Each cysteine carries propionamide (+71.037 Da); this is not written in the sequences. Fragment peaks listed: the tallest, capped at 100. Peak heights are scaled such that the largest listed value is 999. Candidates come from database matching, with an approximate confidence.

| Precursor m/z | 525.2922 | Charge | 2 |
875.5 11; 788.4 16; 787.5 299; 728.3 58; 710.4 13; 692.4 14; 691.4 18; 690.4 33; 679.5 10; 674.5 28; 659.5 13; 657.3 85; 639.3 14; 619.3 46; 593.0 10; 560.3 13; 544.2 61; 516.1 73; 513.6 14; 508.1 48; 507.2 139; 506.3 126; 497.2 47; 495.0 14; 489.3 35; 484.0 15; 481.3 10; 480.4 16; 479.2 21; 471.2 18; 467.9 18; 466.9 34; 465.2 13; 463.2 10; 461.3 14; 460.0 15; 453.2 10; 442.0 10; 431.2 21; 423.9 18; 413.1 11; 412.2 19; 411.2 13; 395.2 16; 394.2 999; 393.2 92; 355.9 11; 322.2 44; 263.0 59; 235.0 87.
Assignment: DFPALLAFR
Reliability: confident
Chemical formula: C51H76N12O12; Precursor mass error: -0.7 ppm; Observed mass: 1048.570 Da; Residues the ladder does not order: D1-F2, F8-R9
Identified fragments: {"322.2": "y2", "393.2": "y3", "506.3": "y4", "619.3": "y5", "690.4": "y6", "787.5": "y7", "394.2": "y7 2+", "263.0": "b2", "431.2": "b4", "544.2": "b5", "657.3": "b6", "728.3": "b7", "489.3": "y4-NH3", "235.0": "a2", "691.4": "y6 isotope", "788.4": "y7 isotope"}

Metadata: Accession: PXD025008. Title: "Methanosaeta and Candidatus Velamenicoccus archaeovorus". Enzyme: trypsin. Instrument: LTQ Orbitrap Velos, CID. Expect fragment mass errors of up to 0.5 m/z.